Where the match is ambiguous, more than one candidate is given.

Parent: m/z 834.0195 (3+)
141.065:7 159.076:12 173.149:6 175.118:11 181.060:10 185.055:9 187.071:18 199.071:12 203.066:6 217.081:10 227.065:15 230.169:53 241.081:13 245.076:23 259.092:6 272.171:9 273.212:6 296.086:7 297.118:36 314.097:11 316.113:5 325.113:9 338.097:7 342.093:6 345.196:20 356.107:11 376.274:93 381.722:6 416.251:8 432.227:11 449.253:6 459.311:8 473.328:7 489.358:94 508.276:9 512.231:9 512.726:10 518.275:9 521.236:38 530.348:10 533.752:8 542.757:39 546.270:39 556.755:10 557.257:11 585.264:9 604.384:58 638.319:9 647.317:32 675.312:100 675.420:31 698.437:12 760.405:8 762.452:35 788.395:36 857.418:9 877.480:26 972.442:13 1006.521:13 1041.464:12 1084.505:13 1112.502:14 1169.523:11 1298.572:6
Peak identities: 141.065 = SA-H2O internal | 159.076 = SA internal | 185.055 = DS-H2O internal | 187.071 = GE internal | 203.066 = DS internal | 217.081 = ED-CO internal | 227.065 = ED-H2O internal | 230.169 = intact tag | 241.081 = EE-H2O internal | 245.076 = ED internal | 259.092 = EE internal | 316.113 = GEE internal | 345.196 = b(1) | 376.274 = y(1) | 432.227 = b(2) | 489.358 = y(2) | 518.275 = a(3) | 546.270 = b(3) | 604.384 = y(3) | 647.317 = a(4) | 675.312 = b(4) | 675.420 = y(4) | 760.405 = a(5) | 762.452 = y(5) | 788.395 = b(5) | 857.418 = b(6)-H3PO4 | 877.480 = y(6) | 972.442 = b(7)-H3PO4 | 1006.521 = y(7)
Candidate: (+229.16)-DSNELS(+79.97)DS(+79.97)AGEEDSADLK(+229.16)
P(correct): 0.99
Mods: a TMT 6/10/11-plex tag on the N-terminus, phosphorylation on S6, phosphorylation on S8 and a TMT 6/10/11-plex tag on K18
Monoisotopic mass: 2499.0345 Da
Intensity explained: 67%
Cleavages seen: 12 of 17
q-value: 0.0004

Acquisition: Taxonomy: Homo sapiens. The peptides come from proteins digested with trypsin. What were the spectra measured on? Q Exactive.